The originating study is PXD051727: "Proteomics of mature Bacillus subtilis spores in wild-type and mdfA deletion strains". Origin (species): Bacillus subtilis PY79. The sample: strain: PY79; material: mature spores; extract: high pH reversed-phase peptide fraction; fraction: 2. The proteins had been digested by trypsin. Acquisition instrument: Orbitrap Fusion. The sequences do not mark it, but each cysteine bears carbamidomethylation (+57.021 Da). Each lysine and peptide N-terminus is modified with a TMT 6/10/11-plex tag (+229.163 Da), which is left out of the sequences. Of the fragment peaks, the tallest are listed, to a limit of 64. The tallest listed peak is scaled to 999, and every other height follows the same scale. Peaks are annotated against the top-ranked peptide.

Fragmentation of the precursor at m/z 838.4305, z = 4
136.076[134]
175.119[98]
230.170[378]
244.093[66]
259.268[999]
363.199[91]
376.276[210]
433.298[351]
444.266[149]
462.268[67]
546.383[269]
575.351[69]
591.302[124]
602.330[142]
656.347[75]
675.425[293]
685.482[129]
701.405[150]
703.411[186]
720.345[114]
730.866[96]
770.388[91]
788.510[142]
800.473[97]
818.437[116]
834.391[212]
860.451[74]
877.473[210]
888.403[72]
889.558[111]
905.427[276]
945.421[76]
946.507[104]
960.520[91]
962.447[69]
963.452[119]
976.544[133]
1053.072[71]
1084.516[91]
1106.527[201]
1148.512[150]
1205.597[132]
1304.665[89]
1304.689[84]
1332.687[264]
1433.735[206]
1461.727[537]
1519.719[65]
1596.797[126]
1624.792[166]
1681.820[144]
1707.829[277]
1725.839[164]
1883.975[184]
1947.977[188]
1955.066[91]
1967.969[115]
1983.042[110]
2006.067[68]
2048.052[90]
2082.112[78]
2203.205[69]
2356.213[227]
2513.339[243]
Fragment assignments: 175.119 [y1+] | 363.199 [y3+] | 462.268 [y4+] | 575.351 [y5+] | 703.411 [y6+] | 818.437 [y7+] | 1106.527 [y9+] | 1205.597 [y10+] | 1304.665 [y11+] | 2203.205 [y17+] | 444.266 [b2+] | 591.302 [b3+] | 720.345 [b4+] | 834.391 [b5+] | 905.427 [b6+] | 962.447 [b7+] | 1148.512 [b9+] | 1947.977 [b14+] | 656.347 [b4-CH4SO+] | 770.388 [b5-CH4SO+] | 888.403 [b6-NH3+] | 945.421 [b7-NH3+] | 1084.516 [b9-CH4SO+] | 1883.975 [b14-CH4SO+] | 1983.042 [b15-CH4SO+] | 2082.112 [b16-CH4SO+] | 244.093 [internal GAD] | 701.405 [internal VDKE] | 230.170 [cleaved tag]
Top candidate: VDM[Oxidation]ENAGADVVDKEVVVCQDQLVTSR [confident]
Precursor mass error: +0.9 ppm
Matched intensity: 36%
Bonds covered: 17 of 25
Protein match: General stress protein 18 (yfkM, P80876)
Taxon: Bacillus subtilis
Measured neutral mass: 3349.693 Da
Apparently also in the isolation window: SFRQEVPEEEYTIELGK, charge 3, m/z 838.12; its peaks: 376.276 [y1+] | 433.298 [y2+] | 546.383 [y3+] | 675.425 [y4+] | 788.510 [y5+] | 877.473 [b5+] | 889.558 [y6+] | 976.544 [b6+]